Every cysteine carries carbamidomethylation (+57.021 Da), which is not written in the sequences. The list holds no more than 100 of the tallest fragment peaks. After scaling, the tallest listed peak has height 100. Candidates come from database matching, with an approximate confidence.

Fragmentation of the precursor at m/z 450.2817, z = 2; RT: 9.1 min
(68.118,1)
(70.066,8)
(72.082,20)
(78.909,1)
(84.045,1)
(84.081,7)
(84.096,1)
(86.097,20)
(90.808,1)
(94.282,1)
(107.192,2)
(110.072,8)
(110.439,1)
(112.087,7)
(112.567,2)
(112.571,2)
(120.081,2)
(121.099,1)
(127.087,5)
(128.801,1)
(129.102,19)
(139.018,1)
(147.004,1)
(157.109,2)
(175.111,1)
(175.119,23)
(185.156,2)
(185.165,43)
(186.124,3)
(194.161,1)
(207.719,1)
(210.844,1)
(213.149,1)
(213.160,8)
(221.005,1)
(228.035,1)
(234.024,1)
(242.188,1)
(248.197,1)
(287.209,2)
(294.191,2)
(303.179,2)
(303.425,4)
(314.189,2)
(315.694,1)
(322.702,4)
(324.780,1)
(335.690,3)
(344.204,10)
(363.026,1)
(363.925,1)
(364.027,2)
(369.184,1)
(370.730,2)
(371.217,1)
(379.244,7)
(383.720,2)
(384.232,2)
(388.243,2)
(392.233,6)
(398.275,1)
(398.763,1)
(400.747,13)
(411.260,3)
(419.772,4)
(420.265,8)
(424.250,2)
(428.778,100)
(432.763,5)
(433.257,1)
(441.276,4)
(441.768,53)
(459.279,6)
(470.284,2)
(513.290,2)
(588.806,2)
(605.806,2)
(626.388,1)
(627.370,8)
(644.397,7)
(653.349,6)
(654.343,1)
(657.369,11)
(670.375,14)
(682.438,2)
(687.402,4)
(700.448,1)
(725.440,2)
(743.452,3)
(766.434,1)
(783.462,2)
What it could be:
  VIGK[+43.0058]AGRR: 80%
Observed mass: 898.549 Da
Assignments: 441.768 -> prec-NH3++; 185.165 -> a2; 175.119 -> y1; 86.097 -> imm L/I; 72.082 -> imm V; 670.375 -> y6-NH3; 400.747 -> y7++; 344.204 -> y6++; 213.160 -> b2; 112.087 -> imm R-NH3; 459.279 -> y4; 392.233 -> y7-NH3++; 687.402 -> y6; 335.690 -> y6-NH3++; 388.243 -> y3; 783.462 -> y7-NH3; 157.109 -> y1-H2O; 725.440 -> b7; 242.188 -> a3; 371.217 -> y3-NH3; 315.694 -> y5++

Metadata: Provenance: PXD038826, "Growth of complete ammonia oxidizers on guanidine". This one is from Candidatus Nitrospira inopinata. The protease here was trypsin. The measurements used Q Exactive HF as the mass spectrometer and HCD for fragmentation.